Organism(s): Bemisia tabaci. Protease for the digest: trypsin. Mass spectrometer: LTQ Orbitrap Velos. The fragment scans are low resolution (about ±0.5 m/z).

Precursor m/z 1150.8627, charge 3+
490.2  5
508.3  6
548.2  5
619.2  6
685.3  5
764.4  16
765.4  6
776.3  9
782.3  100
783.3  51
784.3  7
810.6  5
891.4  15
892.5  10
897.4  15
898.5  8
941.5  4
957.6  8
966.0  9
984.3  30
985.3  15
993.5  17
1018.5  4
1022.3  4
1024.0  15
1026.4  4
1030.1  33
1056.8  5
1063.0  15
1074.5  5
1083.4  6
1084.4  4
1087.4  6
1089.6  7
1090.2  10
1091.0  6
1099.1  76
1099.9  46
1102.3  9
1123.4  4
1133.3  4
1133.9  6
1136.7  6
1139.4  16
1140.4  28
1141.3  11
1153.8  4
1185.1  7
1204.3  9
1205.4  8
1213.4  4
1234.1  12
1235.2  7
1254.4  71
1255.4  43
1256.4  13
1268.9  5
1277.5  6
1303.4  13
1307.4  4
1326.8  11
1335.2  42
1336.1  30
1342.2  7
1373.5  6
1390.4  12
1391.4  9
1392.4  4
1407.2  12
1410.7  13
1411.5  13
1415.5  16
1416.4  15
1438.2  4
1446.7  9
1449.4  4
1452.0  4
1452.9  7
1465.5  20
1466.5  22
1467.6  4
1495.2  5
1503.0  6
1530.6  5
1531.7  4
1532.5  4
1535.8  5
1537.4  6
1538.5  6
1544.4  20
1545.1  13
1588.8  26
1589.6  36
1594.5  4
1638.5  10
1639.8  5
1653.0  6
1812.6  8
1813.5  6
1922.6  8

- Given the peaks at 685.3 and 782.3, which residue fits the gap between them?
  A difference of 97.0 is observed; it matches proline (P), residue mass 97.1.

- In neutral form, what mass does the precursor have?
  Computed: 3449.566 Da. Method: (m/z − 1.00728) × 3.

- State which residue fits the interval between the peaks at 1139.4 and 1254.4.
  The gap comes to 115.0. The residue that fits is aspartate (D), residue mass 115.0.

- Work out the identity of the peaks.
  548.2 = y5; 685.3 = y6 +H; 782.3 = y7 +P; 984.3 = y9 +SD; 1083.4 = y10 +V; 1140.4 = y11 +G; 1303.4 = y12 +Y; 1390.4 = y13 +S; 1638.5 = y15 +TF; 993.5 = y18(2+) +PSY; 1099.1 = y20(2+) +PN; 1342.2 = y24(2+); 1410.7 = y25(2+) +H; 1544.4 = y28(2+) +PVA; 1030.1 = y28(3+); 1063.0 = y29(3+) +V; 1026.4 = b9; 1139.4 = b10 +I; 1254.4 = b11 +D; 1465.5 = b13 +PN; 1812.6 = b16 +PSY; 957.6 = b17(2+) +T; 1074.5 = b19(2+) +FS; 1234.1 = b22(2+) +YGV; 1335.2 = b24(2+) +SD; 1452.0 = b26(2+) +PH; 1588.8 = b29(2+) +TGD; 1102.3 = b30(3+) +Q; 764.4 = y7-H2O; 1373.5 = y13-NH3; 897.4 = b8 or y8; 765.4 = y7-H2O 13C; 783.3 = y7 13C; 985.3 = y9 13C; 1084.4 = y10 13C; 1141.3 = y11 13C; 1255.4 = b11 13C; 1391.4 = y13 13C; 1466.5 = b13 13C; 1813.5 = b16 13C

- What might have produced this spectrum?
  TYVPVAHEEIDPNPSYTFSYGVSDPHTGDQK 99%